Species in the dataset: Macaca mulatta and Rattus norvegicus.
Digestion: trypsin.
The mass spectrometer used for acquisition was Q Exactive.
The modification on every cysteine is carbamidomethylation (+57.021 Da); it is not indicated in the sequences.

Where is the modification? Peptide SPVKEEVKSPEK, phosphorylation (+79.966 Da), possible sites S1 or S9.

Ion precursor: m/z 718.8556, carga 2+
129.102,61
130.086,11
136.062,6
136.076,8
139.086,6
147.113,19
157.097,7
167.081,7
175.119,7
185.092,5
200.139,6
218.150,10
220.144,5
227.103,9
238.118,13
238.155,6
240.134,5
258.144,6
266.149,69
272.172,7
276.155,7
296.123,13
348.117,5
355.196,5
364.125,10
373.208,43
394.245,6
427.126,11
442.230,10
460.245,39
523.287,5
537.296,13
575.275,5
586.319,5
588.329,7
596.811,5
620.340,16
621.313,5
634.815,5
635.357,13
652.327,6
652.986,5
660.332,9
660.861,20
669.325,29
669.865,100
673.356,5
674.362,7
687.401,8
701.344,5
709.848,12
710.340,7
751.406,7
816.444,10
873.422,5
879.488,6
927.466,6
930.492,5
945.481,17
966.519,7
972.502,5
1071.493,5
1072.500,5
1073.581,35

Assigned site S1: S(ph)PVKEEVKSPEK. Placement on S1 fits y(4)+ at 460.245, y(8)+ at 945.481 and y(9)+ at 1073.581; placement on S9 does not.

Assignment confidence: 99%
Fragment matches:
129.102	y(1)-H2O+
130.086	y(1)-NH3+
147.113	y(1)+
157.097	SP-CO internal
167.081	b(2)-H3PO4+
185.092	SP internal
227.103	PE internal
258.144	y(2)-H2O+
266.149	b(3)-H3PO4+
276.155	y(2)+
355.196	y(3)-H2O+
364.125	b(3)+
373.208	y(3)+
394.245	b(4)-H3PO4+
442.230	y(4)-H2O+
460.245	y(4)+
523.287	b(5)-H3PO4+
537.296	y(9)++
588.329	y(5)+
596.811	b(11)-H3PO4++
635.357	y(11)++
652.327	b(6)-H3PO4+
669.865	p-H3PO4++
687.401	y(6)+
709.848	p-H2O++
710.340	p-NH3++
816.444	y(7)+
879.488	b(8)-H3PO4+
927.466	y(8)-H2O+
945.481	y(8)+
966.519	b(9)-H3PO4+
1073.581	y(9)+